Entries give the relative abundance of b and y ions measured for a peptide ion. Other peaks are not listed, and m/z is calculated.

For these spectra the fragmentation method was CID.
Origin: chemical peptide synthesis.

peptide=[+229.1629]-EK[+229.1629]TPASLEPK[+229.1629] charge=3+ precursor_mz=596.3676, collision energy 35
237.17 20 y2(2+),
359.21 60 b1,
376.28 70 y1,
409.26 150 b3(2+),
473.33 699 y2,
485.79 10 y7(2+),
493.31 230 b5(2+),
536.82 310 b6(2+),
602.37 30 y3,
657.89 999 b8(2+),
706.41 20 b9(2+),
714.94 30 y9(2+),
715.46 90 y4,
716.47 30 b2,
802.49 60 y5,
817.52 190 b3,
873.52 20 y6,
970.58 50 y7,
1071.62 10 y8,
1072.64 10 b6,
1314.77 30 b8

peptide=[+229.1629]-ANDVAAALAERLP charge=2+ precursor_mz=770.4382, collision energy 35
229.15 20 y2,
301.21 40 b1,
385.26 60 y3,
415.25 50 b2,
456.27 50 y9(2+),
505.80 60 y10(2+),
514.30 20 y4,
530.28 500 b3,
563.32 30 y11(2+),
585.34 50 y5,
620.34 30 y12(2+),
629.35 130 b4,
656.36 999 b11(2+),
698.42 280 y6,
700.38 200 b5,
712.91 709 b12(2+),
840.49 100 y8,
842.46 140 b7,
911.53 120 y9,
955.54 100 b8,
1010.60 450 y10,
1026.58 60 b9,
1125.63 40 y11,
1155.62 70 b10,
1239.67 80 y12,
1311.72 40 b11

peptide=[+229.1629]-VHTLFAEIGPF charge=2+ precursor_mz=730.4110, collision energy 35
263.14 400 y2,
320.16 300 y3,
329.24 20 b1,
414.25 100 b5(2+),
433.24 120 y4,
449.77 150 b6(2+),
466.30 30 b2,
514.29 999 b7(2+),
562.29 110 y5,
566.30 60 y10(2+),
567.35 30 b3,
570.83 420 b8(2+),
599.35 669 b9(2+),
633.32 40 y6,
647.87 190 b10(2+),
680.43 100 b4,
780.39 20 y7,
827.50 130 b5,
898.53 110 b6,
1027.58 190 b7,
1140.66 280 b8,
1197.68 190 b9

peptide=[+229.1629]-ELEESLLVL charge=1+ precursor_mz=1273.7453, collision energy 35
472.30 42 b2,
601.34 125 b3,
730.38 250 b4,
817.41 291 b5,
930.50 583 b6,
1043.58 999 b7,
1142.65 666 b8

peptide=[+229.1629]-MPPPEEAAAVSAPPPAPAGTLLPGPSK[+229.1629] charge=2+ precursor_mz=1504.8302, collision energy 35
560.36 20 y3,
617.38 20 y4,
714.43 340 y5,
781.41 20 b5,
814.98 20 y15(2+),
827.52 40 y6,
910.45 10 b6,
940.60 10 y7,
981.49 20 b7,
1052.53 40 b8,
1098.67 30 y9,
1123.57 80 b9,
1222.63 160 b10,
1266.76 140 y11,
1309.67 90 b11,
1324.73 220 y26(2+),
1380.70 370 b12,
1434.85 70 y13,
1477.76 30 b13,
1531.90 80 y14,
1628.96 999 y15,
1699.99 60 y16,
1742.90 20 b16,
1787.03 100 y17,
1886.09 30 y18,
1957.13 10 y19

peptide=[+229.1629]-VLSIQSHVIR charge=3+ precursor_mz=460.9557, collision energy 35
175.12 130 y1,
262.67 190 y4(2+),
288.20 250 y2,
306.18 210 y5(2+),
329.24 100 b1,
370.21 80 y6(2+),
387.27 509 y3,
426.76 80 y7(2+),
442.32 270 b2,
470.27 20 y8(2+),
497.80 180 b7(2+),
524.33 470 y4,
526.81 70 y9(2+),
529.35 919 b3,
547.33 160 b8(2+),
603.87 110 b9(2+),
611.36 999 y5,
642.44 500 b4,
739.42 280 y6,
770.50 190 b5,
852.51 10 y7,
857.53 130 b6

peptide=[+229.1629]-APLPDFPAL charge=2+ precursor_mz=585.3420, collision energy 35
203.14 10 y2,
300.19 579 y3,
301.21 160 b1,
447.26 50 y4,
511.34 310 b3,
562.29 20 y5,
659.34 160 y6,
723.42 80 b5,
869.48 60 y8,
870.49 999 b6,
1038.58 40 b8

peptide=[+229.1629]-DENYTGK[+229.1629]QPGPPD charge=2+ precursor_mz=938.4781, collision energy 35
328.15 259 y3,
345.20 92 b1,
385.17 37 y4,
474.24 74 b2,
482.22 314 y5,
588.28 37 b3,
610.28 37 y6,
633.84 185 b7(2+),
644.84 19 y10(2+),
697.87 684 b8(2+),
701.86 111 y11(2+),
746.40 148 b9(2+),
751.35 166 b4,
766.38 130 y12(2+),
774.91 999 b10(2+),
823.43 611 b11(2+),
852.39 92 b5,
871.96 574 b12(2+),
909.42 111 b6,
967.54 19 y7,
1024.56 166 y8,
1125.61 74 y9,
1266.67 185 b7,
1394.73 759 b8,
1531.76 55 y12,
1548.81 74 b10